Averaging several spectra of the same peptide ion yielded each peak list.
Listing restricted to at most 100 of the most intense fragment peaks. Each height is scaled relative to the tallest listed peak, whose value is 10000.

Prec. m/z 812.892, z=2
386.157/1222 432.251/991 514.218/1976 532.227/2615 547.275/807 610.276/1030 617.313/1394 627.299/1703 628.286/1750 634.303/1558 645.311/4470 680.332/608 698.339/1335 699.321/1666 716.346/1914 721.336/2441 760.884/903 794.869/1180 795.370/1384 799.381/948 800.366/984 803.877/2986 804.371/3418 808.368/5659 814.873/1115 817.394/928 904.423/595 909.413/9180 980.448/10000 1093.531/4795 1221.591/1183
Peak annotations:
y10	980.45
y9	909.41
y8	808.37
y11	1093.53
b6	645.31
precursor-NH3++	804.37
precursor-H2O++	803.88
b5	532.23
y7	721.34
b5-H2O	514.22
b7	716.35
b6-NH3	628.29
b6-H2O	627.30
b7-NH3	699.32
y6	634.30
a6	617.31
b7-H2O	698.34
b4-H2O	386.16
y12	1221.59
y4	432.25
b8-NH3	800.37
b8-H2O	799.38
b8	817.39
y5	547.28
b9	904.42
Interpretation: TNSTQLATSSSDGTVR
Confidence: 0.99
Mods: none
Chemical formula: C63H109N21O29
Monoisotopic mass: 1623.7700 Da
Intensity explained: 91%
Cleavages seen: 9 of 15

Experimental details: Source organism: Zea mays. The experiment used CID for fragmentation.